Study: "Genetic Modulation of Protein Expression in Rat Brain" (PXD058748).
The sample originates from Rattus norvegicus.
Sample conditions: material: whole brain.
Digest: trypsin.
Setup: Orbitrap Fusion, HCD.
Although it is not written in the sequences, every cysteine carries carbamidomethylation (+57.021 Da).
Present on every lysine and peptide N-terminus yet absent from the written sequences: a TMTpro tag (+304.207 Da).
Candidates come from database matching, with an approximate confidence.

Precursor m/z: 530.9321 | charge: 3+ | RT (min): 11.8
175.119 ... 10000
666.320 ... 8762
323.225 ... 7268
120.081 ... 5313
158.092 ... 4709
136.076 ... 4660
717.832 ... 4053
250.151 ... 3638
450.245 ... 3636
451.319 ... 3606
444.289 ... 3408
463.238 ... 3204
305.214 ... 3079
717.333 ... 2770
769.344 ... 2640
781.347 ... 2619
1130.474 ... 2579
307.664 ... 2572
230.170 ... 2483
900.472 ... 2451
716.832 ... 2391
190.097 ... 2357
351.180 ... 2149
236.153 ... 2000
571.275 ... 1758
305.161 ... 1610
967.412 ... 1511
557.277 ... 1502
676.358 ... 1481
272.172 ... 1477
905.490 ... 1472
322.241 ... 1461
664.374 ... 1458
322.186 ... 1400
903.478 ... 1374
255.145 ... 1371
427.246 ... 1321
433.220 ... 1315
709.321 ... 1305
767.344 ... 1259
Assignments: 175.119 is y1 +R | 322.186 is y2 +F | 450.245 is y3 +Q | 666.320 is y5 +SE | 781.347 is y6 +D | 967.412 is y8 +GE | 1130.474 is y9 +Y | 463.238 is b5^2+ | 571.275 is b7^2+ +SE | 158.092 is y1-NH3 | 305.161 is y2-NH3 | 433.220 is y3-NH3 | 664.374 is b3-NH3 | 120.081 is Imm-F | 136.076 is Imm-Y | 305.214 is whole tag
Rank 1: RYGEDSEQFR - 99%
Modified residues: only the fixed ones
Formula: C62[13C]7H104N18[15N]2O23
Precursor error: -0.9 ppm
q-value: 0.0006
Source protein: Renin receptor (Atp6ap2, Q6AXS4)
Protein positions: 226-235
Neutral mass: 1589.774 Da
Stretches of unproven order: G3-E4, S6-E7